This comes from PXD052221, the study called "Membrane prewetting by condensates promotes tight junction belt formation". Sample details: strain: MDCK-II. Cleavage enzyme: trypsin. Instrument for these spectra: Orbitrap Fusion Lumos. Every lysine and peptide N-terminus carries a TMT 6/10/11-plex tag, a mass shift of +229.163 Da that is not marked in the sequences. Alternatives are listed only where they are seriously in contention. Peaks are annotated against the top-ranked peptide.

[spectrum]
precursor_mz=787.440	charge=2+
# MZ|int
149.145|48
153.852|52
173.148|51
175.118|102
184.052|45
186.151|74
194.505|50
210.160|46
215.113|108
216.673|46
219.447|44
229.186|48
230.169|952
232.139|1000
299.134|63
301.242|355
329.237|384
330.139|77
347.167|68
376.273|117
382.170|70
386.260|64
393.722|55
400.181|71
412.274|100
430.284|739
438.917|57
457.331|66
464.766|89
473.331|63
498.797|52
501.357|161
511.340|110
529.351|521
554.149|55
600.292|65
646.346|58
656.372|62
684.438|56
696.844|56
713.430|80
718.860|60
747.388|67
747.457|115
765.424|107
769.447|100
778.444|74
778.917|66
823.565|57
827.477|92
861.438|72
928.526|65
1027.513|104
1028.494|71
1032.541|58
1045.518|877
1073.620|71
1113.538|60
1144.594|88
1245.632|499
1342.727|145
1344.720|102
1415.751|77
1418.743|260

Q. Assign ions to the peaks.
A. 175.118 y1, 232.139 y2, 347.167 y3, 646.346 y6, 747.388 y7, 861.438 y8, 1045.518 y10, 1144.594 y11, 1245.632 y12, 329.237 b1, 430.284 b2, 529.351 b3, 713.430 b5, 827.477 b6, 928.526 b7, 1342.727 b11, 215.113 y2-NH3, 330.139 y3-NH3, 1027.513 y10-H2O, 1028.494 y10-NH3, 412.274 b2-H2O, 511.340 b3-H2O, 301.242 a1, 501.357 a3, 778.917 precursor-NH3(2+), 299.134 PSN internal, 400.181 PSNT internal, 600.292 PSNTIS internal, 230.169 whole tag

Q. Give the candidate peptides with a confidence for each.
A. VTVPSNTISVN[Deamidated]GR
Posterior probability: 99%

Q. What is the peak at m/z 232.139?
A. m/z 232.139 is due to y2, that is, the last 2 residues (GR), charge 1+.